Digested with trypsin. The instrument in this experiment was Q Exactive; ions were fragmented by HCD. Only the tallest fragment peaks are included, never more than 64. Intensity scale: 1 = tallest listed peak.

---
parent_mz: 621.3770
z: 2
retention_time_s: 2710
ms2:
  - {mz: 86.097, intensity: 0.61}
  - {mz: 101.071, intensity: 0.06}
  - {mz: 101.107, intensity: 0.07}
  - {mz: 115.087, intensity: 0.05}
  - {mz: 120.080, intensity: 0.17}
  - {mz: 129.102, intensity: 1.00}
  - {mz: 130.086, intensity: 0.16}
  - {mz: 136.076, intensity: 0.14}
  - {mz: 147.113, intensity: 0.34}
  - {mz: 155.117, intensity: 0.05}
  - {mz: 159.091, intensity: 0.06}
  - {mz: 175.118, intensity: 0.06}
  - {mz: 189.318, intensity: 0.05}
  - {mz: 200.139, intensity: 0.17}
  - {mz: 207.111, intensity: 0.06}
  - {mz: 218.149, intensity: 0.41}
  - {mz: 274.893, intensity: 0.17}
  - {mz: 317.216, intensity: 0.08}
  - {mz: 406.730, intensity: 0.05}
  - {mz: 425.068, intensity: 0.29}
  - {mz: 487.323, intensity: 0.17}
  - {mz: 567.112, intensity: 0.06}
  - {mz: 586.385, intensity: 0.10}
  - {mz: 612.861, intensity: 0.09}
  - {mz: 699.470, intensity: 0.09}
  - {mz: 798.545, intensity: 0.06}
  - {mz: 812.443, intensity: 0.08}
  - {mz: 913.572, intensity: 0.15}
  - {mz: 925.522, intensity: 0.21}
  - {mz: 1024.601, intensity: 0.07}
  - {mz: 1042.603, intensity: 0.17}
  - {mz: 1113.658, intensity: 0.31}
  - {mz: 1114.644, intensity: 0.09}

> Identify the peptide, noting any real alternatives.
KAEDVLVGLVAK (0.99)

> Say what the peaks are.
147.11: y1
218.15: y2
317.22: y3
487.32: y5
586.39: y6
699.47: y7
798.55: y8
913.57: y9
1042.60: y10
1113.66: y11
200.14: b2
812.44: b8
406.73: b8 2+
925.52: b9
1024.60: b10
129.10: y1-H2O
130.09: y1-NH3
101.11: a1
612.86: precursor-NH3 2+
86.10: immonium L/I

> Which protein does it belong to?
Phosphatidylinositol 4-kinase STT4 (STT4, P37297), residues 1381 to 1392.

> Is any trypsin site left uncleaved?
The missed-cleavage count is 1, with no cut after K1.

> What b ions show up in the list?
b2, b8, b9 and b10.